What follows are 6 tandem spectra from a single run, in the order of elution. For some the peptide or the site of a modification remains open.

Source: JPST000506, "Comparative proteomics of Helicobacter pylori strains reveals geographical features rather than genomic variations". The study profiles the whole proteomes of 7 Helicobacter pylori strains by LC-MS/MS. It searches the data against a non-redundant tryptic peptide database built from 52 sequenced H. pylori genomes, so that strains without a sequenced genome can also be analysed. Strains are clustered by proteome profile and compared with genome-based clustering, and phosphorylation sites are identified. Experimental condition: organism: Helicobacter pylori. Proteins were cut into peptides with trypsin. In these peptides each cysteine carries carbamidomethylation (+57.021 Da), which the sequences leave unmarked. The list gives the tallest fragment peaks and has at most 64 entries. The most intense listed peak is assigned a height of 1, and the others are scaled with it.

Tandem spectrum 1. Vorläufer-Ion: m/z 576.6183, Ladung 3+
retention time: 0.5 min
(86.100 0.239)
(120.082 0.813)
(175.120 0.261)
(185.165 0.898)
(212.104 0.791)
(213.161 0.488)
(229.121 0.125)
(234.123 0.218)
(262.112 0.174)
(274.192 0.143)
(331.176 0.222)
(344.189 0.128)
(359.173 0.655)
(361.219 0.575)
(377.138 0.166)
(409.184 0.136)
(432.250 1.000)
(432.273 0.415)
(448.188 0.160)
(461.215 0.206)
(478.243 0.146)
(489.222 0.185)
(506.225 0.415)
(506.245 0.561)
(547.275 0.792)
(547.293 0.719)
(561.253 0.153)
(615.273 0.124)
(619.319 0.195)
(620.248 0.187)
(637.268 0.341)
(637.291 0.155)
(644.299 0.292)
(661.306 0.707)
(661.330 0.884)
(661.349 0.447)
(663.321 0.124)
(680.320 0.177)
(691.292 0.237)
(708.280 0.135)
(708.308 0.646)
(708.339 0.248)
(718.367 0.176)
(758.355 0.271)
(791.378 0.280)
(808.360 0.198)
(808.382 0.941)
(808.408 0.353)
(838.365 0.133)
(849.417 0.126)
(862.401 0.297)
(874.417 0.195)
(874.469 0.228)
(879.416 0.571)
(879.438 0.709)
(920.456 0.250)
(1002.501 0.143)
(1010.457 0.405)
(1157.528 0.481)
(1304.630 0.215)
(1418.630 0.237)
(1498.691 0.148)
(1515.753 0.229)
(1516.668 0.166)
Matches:
  LVPNFFMAFNDASVR	99%
Molecular formula: C80H118N20O21S | Error: -9.9 ppm | Bond coverage: 13 of 14 | Precursor neutral mass: 1726.833 Da | Stretches of unproven order: L1-V2
Peak identities:
y4: 432.250
y7: 808.382
a2: 185.165
y6: 661.330
immonium F: 120.082
y5: 547.275
int. PN: 212.104
y8: 879.438
y3: 361.219
b2: 213.161
y10: 1157.528
y9: 1010.457
y8-17: 862.401
y6-17: 644.299
y7-17: 791.378
y13^2+: 758.355
y1: 175.120
b8: 920.456
y12: 1418.630
y11: 1304.630
y13-17: 1498.691
y2: 274.192
int. NFF: 409.184
y3-17: 344.189
b7: 849.417

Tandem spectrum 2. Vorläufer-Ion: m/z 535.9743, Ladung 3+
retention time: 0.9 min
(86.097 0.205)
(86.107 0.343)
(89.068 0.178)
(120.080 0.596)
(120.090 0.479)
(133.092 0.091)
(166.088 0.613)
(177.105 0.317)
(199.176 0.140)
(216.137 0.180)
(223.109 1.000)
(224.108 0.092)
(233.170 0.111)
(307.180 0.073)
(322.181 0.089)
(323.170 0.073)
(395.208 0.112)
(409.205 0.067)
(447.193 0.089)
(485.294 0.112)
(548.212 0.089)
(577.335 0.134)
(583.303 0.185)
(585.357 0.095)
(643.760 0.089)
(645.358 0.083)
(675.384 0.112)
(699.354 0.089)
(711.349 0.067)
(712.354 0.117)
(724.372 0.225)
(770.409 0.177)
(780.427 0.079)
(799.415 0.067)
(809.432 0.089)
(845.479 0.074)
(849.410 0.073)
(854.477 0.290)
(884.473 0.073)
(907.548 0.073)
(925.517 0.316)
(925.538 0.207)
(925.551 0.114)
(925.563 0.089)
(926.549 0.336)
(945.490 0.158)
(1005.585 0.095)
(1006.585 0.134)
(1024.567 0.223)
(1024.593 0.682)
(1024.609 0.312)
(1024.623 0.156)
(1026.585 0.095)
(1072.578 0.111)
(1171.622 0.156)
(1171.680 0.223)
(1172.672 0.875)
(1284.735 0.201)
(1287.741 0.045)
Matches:
  LLSKPESVAVFIVGF	90%
Molecular formula: C78H124N16O20 | Error: -10.4 ppm | Bond coverage: 6 of 14 | Precursor neutral mass: 1604.901 Da | Stretches of unproven order: L1-A9
Peak identities:
y2: 223.109
y1: 166.088
immonium F: 120.080
b10: 1024.609
b11: 1171.680
b9: 925.538
immonium L/I: 86.097
b12: 1284.735
b11-18^2+: 577.335
b10-18: 1006.585
y3: 322.181
b9-18: 907.548

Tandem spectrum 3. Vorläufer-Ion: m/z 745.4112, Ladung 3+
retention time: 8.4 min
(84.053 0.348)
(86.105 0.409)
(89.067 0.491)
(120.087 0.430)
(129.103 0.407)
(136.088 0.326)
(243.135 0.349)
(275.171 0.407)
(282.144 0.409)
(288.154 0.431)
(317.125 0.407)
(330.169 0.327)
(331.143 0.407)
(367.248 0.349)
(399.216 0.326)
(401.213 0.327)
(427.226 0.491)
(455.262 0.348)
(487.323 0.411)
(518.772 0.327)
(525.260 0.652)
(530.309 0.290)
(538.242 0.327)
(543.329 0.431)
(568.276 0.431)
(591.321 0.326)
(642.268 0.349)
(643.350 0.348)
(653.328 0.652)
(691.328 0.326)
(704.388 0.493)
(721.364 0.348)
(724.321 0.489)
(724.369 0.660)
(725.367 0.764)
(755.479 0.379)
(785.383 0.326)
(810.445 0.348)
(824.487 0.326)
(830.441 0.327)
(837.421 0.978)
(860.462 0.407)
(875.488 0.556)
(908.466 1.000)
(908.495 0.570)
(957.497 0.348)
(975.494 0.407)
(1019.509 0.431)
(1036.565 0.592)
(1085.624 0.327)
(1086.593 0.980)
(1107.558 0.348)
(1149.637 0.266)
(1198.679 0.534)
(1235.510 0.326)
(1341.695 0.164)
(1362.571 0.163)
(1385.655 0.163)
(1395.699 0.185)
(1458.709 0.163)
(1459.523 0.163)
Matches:
  KFPILGVCLGLQALAQSYGAK	90%
Molecular formula: C103H168N26O27S | Error: -7.8 ppm | Bond coverage: 8 of 20 | Taxon: Helicobacter pylori | Precursor neutral mass: 2233.212 Da | Stretches of unproven order: K1-V7, C8-G10, A13-L14, S17-Y18, G19-K21
Peak identities:
y7: 724.369
y5: 525.260
y6: 653.328
y9: 908.495
b11: 1198.679
y10-17: 1019.509
y1-18: 129.103
y3: 275.171
int. GVC: 317.125
int. CLG: 331.143
b7: 755.479
y10^2+: 518.772
b10: 1085.624
y11: 1149.637

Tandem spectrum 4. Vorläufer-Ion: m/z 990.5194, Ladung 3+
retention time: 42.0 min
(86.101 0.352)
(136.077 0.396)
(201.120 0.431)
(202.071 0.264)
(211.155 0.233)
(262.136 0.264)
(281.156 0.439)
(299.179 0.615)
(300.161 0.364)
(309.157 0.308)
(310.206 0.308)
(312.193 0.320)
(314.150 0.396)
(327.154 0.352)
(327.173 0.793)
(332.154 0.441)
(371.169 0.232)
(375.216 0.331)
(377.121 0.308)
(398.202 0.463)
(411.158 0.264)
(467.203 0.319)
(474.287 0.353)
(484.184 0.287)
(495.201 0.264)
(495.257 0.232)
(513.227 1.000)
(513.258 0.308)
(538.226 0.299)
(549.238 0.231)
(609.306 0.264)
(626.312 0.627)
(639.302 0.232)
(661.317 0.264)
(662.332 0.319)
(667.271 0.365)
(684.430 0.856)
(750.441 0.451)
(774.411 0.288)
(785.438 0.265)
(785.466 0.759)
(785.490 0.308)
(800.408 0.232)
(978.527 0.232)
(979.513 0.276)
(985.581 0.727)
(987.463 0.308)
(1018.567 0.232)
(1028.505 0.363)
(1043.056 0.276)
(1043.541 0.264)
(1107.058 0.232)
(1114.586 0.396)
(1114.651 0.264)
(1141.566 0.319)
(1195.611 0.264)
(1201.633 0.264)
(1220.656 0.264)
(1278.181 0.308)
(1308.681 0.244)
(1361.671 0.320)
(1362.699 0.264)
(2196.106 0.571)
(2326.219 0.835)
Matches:
  GGSITDIIQEGWNVPNRIPYASELLVK	60%
Precursor neutral mass: 2968.536 Da
Peak identities:
b6-18: 513.227
y20: 2326.219
b7-18: 626.312
y19-17: 2196.106
b5-18: 398.202
y13^2+: 750.441
immonium Y: 136.077
b21^2+: 1141.566
y18^2+: 1043.056
int. PYASEL: 661.317
y10-18: 1114.651
b25^2+: 1362.699
y17^2+: 978.527

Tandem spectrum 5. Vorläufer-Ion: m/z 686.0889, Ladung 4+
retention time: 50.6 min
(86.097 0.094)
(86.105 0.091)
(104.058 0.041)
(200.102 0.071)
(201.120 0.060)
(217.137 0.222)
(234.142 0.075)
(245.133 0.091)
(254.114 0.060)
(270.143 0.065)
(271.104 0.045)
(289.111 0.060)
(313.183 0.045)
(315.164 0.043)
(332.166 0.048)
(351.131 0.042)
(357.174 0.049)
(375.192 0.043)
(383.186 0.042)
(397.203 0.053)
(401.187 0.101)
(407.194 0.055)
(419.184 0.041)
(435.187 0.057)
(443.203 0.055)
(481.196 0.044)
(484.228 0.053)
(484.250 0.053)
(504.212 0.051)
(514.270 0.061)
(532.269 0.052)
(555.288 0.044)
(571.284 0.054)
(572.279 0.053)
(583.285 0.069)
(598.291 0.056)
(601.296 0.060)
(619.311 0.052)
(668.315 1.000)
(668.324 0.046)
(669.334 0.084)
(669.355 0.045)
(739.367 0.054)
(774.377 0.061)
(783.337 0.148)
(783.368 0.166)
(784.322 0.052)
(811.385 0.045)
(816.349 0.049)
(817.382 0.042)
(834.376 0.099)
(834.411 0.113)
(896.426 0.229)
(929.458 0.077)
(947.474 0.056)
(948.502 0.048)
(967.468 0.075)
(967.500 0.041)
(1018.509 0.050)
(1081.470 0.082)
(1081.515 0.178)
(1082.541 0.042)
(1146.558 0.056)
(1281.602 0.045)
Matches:
  MLSSLSSQIAQISNSLNALDPSSYSK	99%
Molecular formula: C116H193N31O43S | Error: -11.8 ppm | Bond coverage: 17 of 25 | Precursor neutral mass: 2740.326 Da | Stretches of unproven order: M1-L2, S4-L5, S7-Q8, I12-N14, S15-L16, P21-S22, S25-K26
Peak identities:
y8: 896.426
a2: 217.137
y10: 1081.515
y7: 783.337
b8: 834.411
b4-18: 401.187
immonium L/I: 86.097
b2: 245.133
b9-18: 929.458
y2: 234.142
y9: 967.468
b5-18: 514.270
b6-18: 601.296
int. SNS: 289.111
int. PSSY: 435.187
b9: 947.474
b11: 1146.558
y3: 397.203
y4: 484.228
b5: 532.269
b6: 619.311
b10: 1018.509
b3: 332.166
y6: 668.324
int. QIA: 313.183
int. SNS-18: 271.104
y12: 1281.602
int. ISN: 315.164
b8-17: 817.382

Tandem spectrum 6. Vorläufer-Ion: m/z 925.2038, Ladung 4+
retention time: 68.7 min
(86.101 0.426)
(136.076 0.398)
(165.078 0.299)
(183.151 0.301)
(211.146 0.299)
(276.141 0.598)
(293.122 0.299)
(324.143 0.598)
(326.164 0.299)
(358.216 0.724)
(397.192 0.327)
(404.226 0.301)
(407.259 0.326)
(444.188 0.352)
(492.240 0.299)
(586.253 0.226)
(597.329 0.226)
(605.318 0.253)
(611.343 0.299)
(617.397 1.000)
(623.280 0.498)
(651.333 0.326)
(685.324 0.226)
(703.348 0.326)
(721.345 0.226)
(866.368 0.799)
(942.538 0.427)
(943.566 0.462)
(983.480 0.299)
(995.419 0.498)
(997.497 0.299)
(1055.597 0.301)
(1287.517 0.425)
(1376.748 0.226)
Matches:
  HWVEAQDEYENLFCVVNSHAITLPIDPLFLK	60%
Precursor neutral mass: 3696.786 Da
Peak identities:
y5: 617.397
b7: 866.368
b2: 324.143
b5: 623.280
b8: 995.419
b10: 1287.517
immonium Y: 136.076
y3: 407.259